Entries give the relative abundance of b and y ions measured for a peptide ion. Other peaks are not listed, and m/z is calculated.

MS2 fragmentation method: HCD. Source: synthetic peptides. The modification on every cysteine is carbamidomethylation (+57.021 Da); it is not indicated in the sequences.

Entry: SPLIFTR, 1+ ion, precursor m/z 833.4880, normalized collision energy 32
[175.119, 54.00] [y1+]
[185.092, 13.00] [b2+]
[298.176, 100.00] [b3+]
[411.260, 45.00] [b4+]
[423.235, 16.00] [y3+]
[536.319, 12.00] [y4+]
[558.329, 18.99] [b5+]
[659.376, 11.00] [b6+]

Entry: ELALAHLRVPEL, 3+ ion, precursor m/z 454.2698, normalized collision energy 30
[132.102, 40.99] [y1+]
[243.134, 12.00] [b2+]
[358.197, 20.00] [y3+]
[432.259, 49.00] [y7++]
[457.266, 4.00] [y4+]
[467.777, 45.00] [y8++]
[524.319, 30.00] [y9++]
[550.832, 11.00] [b10++]
[559.838, 100.00] [y10++]
[613.367, 17.00] [y5+]
[615.354, 6.00] [b11++]
[616.380, 7.00] [y11++]
[726.451, 33.01] [y6+]
[863.510, 15.00] [y7+]
[934.547, 17.00] [y8+]

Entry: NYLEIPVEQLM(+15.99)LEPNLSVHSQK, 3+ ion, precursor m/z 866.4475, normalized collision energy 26
[278.114, 33.01] [b2+]
[362.203, 6.00] [y3+]
[391.198, 35.01] [b3+]
[499.262, 8.00] [y4+]
[505.275, 5.00] [y9++]
[520.240, 39.99] [b4+]
[598.331, 2.00] [y5+]
[633.324, 8.00] [b5+]
[685.363, 6.00] [y6+]
[820.427, 2.00] [y14++]
[884.949, 2.00] [y15++]
[912.490, 2.00] [y8+]
[934.483, 2.00] [y16++]
[983.009, 100.00] [y17++]
[1009.543, 36.01] [y9+]
[1039.551, 16.00] [y18++]
[1104.073, 13.00] [y19++]
[1138.585, 11.00] [y10+]
[1160.615, 16.00] [y20++]
[1162.086, 5.00] [b20++]
[1199.631, 2.00] [b10+]
[1251.669, 8.00] [y11+]
[1398.705, 6.00] [y12+]
[1511.789, 2.00] [y13+]

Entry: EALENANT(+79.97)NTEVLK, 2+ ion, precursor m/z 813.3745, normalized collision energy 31
[147.113, 72.02] [y1+]
[201.087, 100.00] [b2+]
[260.197, 50.00] [y2+]
[314.171, 41.99] [b3+]
[359.265, 36.01] [y3+]
[443.214, 14.00] [b4+]
[488.308, 23.00] [y4+]
[589.356, 21.00] [y5+]
[628.294, 18.01] [b6+]
[703.398, 37.01] [y6+]
[998.455, 36.01] [y8+]
[1069.493, 54.98] [y9+]
[1183.535, 83.01] [y10+]

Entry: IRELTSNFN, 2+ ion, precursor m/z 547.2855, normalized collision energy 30
[133.061, 52.00] [y1+]
[270.192, 3.00] [b2+]
[280.129, 23.00] [y2+]
[307.187, 3.00] [b5++]
[394.172, 1.00] [y3+]
[399.235, 4.00] [b3+]
[407.725, 5.00] [b7++]
[481.259, 10.00] [b8++]
[490.743, 2.00] [y8++]
[512.319, 15.00] [b4+]
[613.367, 23.00] [b5+]
[700.399, 15.00] [b6+]
[814.442, 100.00] [b7+]
[961.510, 39.99] [b8+]
[980.480, 1.00] [y8+]

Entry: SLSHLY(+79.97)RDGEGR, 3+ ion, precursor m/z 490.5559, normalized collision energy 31
[175.119, 3.00] [y1+]
[201.123, 14.00] [b2+]
[232.140, 12.00] [y2+]
[345.170, 2.00] [y6++]
[361.183, 1.00] [y3+]
[418.204, 14.00] [y4+]
[425.214, 2.00] [b4+]
[466.685, 17.00] [y7++]
[523.227, 52.98] [y8++]
[526.732, 2.00] [b8++]
[533.231, 2.00] [y5+]
[591.756, 31.01] [y9++]
[619.764, 2.00] [b10++]
[635.272, 100.00] [y10++]
[691.814, 2.00] [y11++]
[932.362, 2.00] [y7+]
[1045.446, 2.00] [y8+]

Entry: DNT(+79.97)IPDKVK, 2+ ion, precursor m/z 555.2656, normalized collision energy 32
[147.113, 12.00] [y1+]
[230.077, 13.00] [b2+]
[246.181, 4.00] [y2+]
[293.682, 5.00] [y5++]
[374.276, 9.00] [y3+]
[411.091, 13.00] [b3+]
[586.356, 100.00] [y5+]
[699.440, 12.00] [y6+]
[963.418, 1.00] [b8+]

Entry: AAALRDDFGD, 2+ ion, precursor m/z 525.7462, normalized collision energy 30
[134.045, 39.99] [y1+]
[143.081, 58.98] [b2+]
[191.066, 66.99] [y2+]
[214.119, 18.01] [b3+]
[338.135, 6.00] [y3+]
[454.709, 6.00] [y8++]
[483.304, 8.00] [b5+]
[598.331, 5.00] [b6+]
[713.358, 60.99] [b7+]
[724.290, 20.00] [y6+]
[837.374, 35.01] [y7+]
[860.426, 56.98] [b8+]
[908.411, 100.00] [y8+]
[917.448, 34.01] [b9+]
[979.448, 12.00] [y9+]

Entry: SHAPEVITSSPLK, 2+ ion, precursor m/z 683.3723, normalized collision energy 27
[147.113, 2.00] [y1+]
[225.098, 85.01] [b2+]
[296.135, 100.00] [b3+]
[357.250, 6.00] [y3+]
[444.282, 2.00] [y4+]
[522.231, 1.00] [b5+]
[531.314, 2.00] [y5+]
[535.808, 3.00] [y10++]
[571.327, 4.00] [y11++]
[621.299, 2.00] [b6+]
[632.361, 5.00] [y6+]
[639.856, 7.00] [y12++]
[734.383, 2.00] [b7+]
[745.445, 4.00] [y7+]
[844.514, 2.00] [y8+]
[973.556, 2.00] [y9+]
[1009.495, 1.00] [b10+]
[1070.609, 66.02] [y10+]
[1141.646, 31.01] [y11+]